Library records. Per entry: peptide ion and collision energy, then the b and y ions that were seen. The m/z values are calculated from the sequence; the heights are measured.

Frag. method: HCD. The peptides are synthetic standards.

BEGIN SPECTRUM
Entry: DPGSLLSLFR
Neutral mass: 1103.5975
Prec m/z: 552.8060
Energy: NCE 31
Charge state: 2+
M/Z | intensity % | annotation
:--- | :--- | :---
175.119 | 13 | y1
213.087 | 31 | b2
270.108 | 25 | b3
318.197 | 5 | y5 2+
322.187 | 10 | y2
357.140 | 28 | b4
435.271 | 11 | y3
470.225 | 15 | b5
495.293 | 50 | y9 2+
522.303 | 74 | y4
583.309 | 15 | b6
635.388 | 100 | y5
670.341 | 2 | b7
748.472 | 58 | y6
835.504 | 38 | y7
892.525 | 71 | y8
END SPECTRUM

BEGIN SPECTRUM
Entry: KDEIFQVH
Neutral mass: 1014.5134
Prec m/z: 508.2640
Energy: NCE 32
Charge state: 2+
M/Z | intensity % | annotation
:--- | :--- | :---
156.077 | 100 | y1
244.129 | 9 | b2
255.145 | 29 | y2
373.172 | 5 | b3
383.204 | 6 | y3
486.256 | 5 | b4
END SPECTRUM

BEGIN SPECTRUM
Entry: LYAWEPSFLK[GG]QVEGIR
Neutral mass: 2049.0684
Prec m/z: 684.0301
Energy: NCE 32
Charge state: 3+
M/Z | intensity % | annotation
:--- | :--- | :---
175.119 | 8 | y1
277.155 | 30 | b2
288.203 | 1 | y2
345.224 | 14 | y3
348.192 | 10 | b3
472.270 | 4 | y7 2+
474.267 | 17 | y4
528.812 | 3 | y8 2+
534.271 | 2 | b4
573.336 | 15 | y5
602.346 | 5 | y9 2+
645.862 | 4 | y10 2+
663.314 | 3 | b5
694.388 | 100 | y11 2+
701.394 | 28 | y6
758.910 | 7 | y12 2+
851.949 | 4 | y13 2+
887.468 | 6 | y14 2+
943.532 | 24 | y7
968.999 | 1 | y15 2+
1056.616 | 12 | y8
1203.684 | 7 | y9
1290.716 | 6 | y10
1387.769 | 31 | y11
1516.812 | 3 | y12
END SPECTRUM

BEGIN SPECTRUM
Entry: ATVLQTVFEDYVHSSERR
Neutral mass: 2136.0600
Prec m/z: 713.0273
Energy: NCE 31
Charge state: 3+
M/Z | intensity % | annotation
:--- | :--- | :---
173.092 | 15 | b2
175.119 | 12 | y1
272.160 | 12 | b3
331.220 | 8 | y2
385.245 | 12 | b4
386.196 | 1 | y6 2+
517.262 | 28 | y8 2+
547.295 | 1 | y4
574.776 | 8 | y9 2+
614.351 | 1 | b6
634.327 | 2 | y5
639.297 | 10 | y10 2+
712.831 | 59 | y11 2+
713.419 | 20 | b7
762.365 | 37 | y12 2+
771.386 | 1 | y6
812.889 | 100 | y13 2+
876.919 | 87 | y14 2+
933.461 | 79 | y15 2+
982.995 | 25 | y16 2+
1033.517 | 7 | y8
END SPECTRUM

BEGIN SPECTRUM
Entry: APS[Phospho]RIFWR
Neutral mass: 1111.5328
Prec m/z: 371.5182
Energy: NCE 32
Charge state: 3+
M/Z | intensity % | annotation
:--- | :--- | :---
169.097 | 4 | b2
175.119 | 100 | y1
361.198 | 72 | y2
389.230 | 49 | y5 2+
508.267 | 77 | y3
621.351 | 60 | y4
END SPECTRUM

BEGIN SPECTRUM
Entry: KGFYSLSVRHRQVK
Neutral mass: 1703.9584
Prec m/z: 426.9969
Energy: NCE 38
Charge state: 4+
M/Z | intensity % | annotation
:--- | :--- | :---
147.113 | 26 | y1
186.124 | 6 | b2
246.181 | 4 | y2
275.172 | 1 | y6 3+
333.192 | 15 | b3
334.204 | 5 | y5 2+
337.205 | 1 | y8 3+
412.254 | 4 | y6 2+
458.265 | 1 | y11 3+
461.788 | 9 | y7 2+
496.255 | 9 | b4
505.304 | 74 | y8 2+
526.295 | 1 | y13 3+
530.341 | 4 | y4
561.846 | 44 | y9 2+
583.287 | 7 | b5
605.362 | 100 | y10 2+
666.370 | 3 | b11 2+
667.400 | 17 | y5
686.894 | 74 | y11 2+
696.372 | 2 | b6
END SPECTRUM

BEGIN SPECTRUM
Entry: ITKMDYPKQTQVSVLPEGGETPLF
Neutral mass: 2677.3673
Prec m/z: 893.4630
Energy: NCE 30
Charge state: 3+
M/Z | intensity % | annotation
:--- | :--- | :---
166.086 | 15 | y1
215.139 | 3 | b2
279.170 | 20 | y2
376.223 | 100 | y3
474.274 | 3 | b4
477.271 | 14 | y4
589.301 | 10 | b5
667.842 | 4 | b11 2+
717.376 | 7 | b12 2+
752.365 | 31 | b6
760.893 | 13 | b13 2+
810.427 | 17 | b14 2+
849.417 | 4 | b7
866.969 | 22 | b15 2+
946.452 | 14 | y9
980.016 | 6 | b17 2+
1037.038 | 6 | b19 2+
1059.536 | 6 | y10
1101.559 | 5 | b20 2+
1152.083 | 6 | b21 2+
1206.619 | 5 | b10
1344.705 | 11 | y13
1433.746 | 6 | b12
1619.846 | 5 | b14
1732.930 | 14 | b15
END SPECTRUM

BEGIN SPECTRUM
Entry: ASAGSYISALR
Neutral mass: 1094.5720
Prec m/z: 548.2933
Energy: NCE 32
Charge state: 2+
M/Z | intensity % | annotation
:--- | :--- | :---
159.076 | 49 | b2
175.119 | 17 | y1
230.114 | 3 | b3
280.182 | 1 | y5 2+
287.135 | 9 | b4
288.203 | 7 | y2
359.240 | 15 | y3
361.713 | 3 | y6 2+
374.167 | 4 | b5
405.229 | 1 | y7 2+
446.272 | 100 | y4
469.259 | 1 | y9 2+
537.230 | 2 | b6
559.356 | 85 | y5
722.420 | 56 | y6
809.452 | 37 | y7
866.473 | 86 | y8
937.510 | 43 | y9
1024.542 | 6 | y10
END SPECTRUM

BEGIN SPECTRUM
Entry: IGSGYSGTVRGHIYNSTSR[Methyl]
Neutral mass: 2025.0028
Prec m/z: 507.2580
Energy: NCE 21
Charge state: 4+
M/Z | intensity % | annotation
:--- | :--- | :---
171.113 | 10 | b2
258.145 | 1 | b3
464.246 | 2 | y4
496.251 | 2 | y8 2+
516.934 | 3 | y14 3+
571.289 | 5 | y15 3+
578.289 | 7 | y5
586.794 | 4 | b12 2+
590.296 | 13 | y16 3+
613.299 | 1 | b18 3+
619.306 | 54 | y17 3+
638.314 | 100 | y18 3+
643.336 | 5 | b13 2+
731.381 | 3 | y13 2+
741.353 | 4 | y6
774.898 | 6 | y14 2+
END SPECTRUM